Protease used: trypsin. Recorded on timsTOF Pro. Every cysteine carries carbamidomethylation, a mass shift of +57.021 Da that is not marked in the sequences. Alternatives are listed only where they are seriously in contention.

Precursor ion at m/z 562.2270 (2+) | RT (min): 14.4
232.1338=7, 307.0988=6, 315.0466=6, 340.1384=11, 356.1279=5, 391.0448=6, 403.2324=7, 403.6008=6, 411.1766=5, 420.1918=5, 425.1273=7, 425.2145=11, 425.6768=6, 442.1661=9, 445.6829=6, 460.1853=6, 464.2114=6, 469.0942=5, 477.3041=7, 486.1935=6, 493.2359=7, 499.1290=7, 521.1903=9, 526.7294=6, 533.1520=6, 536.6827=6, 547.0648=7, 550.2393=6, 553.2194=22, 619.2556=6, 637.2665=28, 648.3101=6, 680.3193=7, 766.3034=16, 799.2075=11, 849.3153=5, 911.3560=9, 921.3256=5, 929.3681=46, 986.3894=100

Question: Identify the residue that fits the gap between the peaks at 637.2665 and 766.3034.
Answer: The gap amounts to 129.0369; the matching residue is glutamate (E) at residue mass 129.0426.

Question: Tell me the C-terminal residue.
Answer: It is arginine (R).

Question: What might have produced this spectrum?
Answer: HGYESACSGR (confidence 99%)

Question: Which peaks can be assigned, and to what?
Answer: [(986.3894, "y9"), (929.3681, "y8"), (637.2665, "y6"), (553.2194, "precursor-H2O++"), (766.3034, "y7"), (340.1384, "b3-H2O"), (911.3560, "y8-H2O"), (619.2556, "y6-H2O"), (550.2393, "y5")]

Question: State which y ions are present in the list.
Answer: y5, y6, y7, y8 and y9.